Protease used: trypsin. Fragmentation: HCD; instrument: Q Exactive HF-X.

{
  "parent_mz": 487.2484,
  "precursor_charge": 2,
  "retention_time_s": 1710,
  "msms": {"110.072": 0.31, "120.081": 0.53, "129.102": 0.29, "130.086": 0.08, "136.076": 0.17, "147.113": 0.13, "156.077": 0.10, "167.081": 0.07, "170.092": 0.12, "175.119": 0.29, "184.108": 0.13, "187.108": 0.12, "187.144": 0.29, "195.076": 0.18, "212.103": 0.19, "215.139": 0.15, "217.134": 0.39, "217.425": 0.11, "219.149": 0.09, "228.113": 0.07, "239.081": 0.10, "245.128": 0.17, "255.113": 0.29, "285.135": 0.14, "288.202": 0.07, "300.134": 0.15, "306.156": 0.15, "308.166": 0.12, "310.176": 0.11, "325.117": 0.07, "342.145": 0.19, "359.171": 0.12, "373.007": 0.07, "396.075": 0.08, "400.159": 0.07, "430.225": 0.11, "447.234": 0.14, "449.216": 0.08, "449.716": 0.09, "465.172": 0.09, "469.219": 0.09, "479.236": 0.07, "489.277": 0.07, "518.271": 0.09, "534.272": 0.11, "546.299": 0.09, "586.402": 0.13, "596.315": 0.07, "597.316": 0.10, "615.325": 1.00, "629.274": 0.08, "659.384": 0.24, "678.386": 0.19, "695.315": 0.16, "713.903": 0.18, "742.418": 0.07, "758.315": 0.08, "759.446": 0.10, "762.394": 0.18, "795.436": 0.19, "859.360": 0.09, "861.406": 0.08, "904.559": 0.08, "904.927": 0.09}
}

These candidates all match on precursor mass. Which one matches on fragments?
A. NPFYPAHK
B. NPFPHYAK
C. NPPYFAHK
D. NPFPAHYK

It is D, NPFPAHYK.

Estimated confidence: 99%
Peak annotations:
immonium H	110.07
immonium F	120.08
y_1-H2O	129.10
y_1-NH3	130.09
immonium Y	136.08
y_1	147.11
a_2	184.11
b_2-NH3	195.08
b_2	212.10
internal PAH	306.16
y_5(2+)	308.17
y_2	310.18
b_3-NH3	342.15
b_3	359.17
y_7(2+)	430.23
y_3	447.23
internal PAHY	469.22
y_4	518.27
y_5	615.33
y_6	762.39